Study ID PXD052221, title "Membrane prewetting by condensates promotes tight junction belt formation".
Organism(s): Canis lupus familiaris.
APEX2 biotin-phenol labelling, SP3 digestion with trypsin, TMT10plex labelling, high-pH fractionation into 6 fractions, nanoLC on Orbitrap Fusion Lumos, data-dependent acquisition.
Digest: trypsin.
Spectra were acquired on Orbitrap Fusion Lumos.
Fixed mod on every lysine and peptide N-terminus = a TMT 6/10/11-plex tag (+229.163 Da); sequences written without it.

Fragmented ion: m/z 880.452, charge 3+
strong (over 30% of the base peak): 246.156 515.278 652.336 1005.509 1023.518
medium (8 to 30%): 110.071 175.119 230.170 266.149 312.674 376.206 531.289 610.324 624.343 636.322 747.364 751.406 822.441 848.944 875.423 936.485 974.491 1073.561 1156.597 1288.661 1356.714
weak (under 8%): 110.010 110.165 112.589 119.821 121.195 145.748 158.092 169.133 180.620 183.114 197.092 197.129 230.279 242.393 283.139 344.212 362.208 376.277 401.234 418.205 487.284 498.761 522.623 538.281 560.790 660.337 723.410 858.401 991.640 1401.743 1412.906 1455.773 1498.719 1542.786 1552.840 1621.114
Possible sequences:
1. NGNHVANSPVSIM[Oxidation]VVQSEIGDAR: 99%
Formula: C107[13C]4H184N33[15N]O38S
Theoretical neutral mass: 2638.3336 Da
Backbone bonds with an ion: 19 of 22
Residues the ladder does not order: S11-M13, G20-D21
Fragment ions:
b4	652.34
y2	246.16
b8	1023.52
b3	515.28
b8-H2O	1005.51
b7	936.49
b6	822.44
b11-H2O	1288.66
y9	974.49
b5	751.41
y10	1073.56
y11-CH4SO	1156.60
b5(2+)	376.21
a4	624.34
y13-CH4SO	1356.71
y7	747.36
y8	875.42
whole tag	230.17
b10(2+)	610.32
y5(2+)	266.15
y1	175.12
y5	531.29
imm. H	110.07
y8-NH3	858.40
b12-H2O	1401.74
a5	723.41
PV-CO internal	169.13
y15-CH4SO	1552.84
a3	487.28
y4	418.21
b9(2+)	560.79
b2	401.23
y6	660.34
y14-CH4SO	1455.77
b1	344.21
y1-NH3	158.09
PV internal	197.13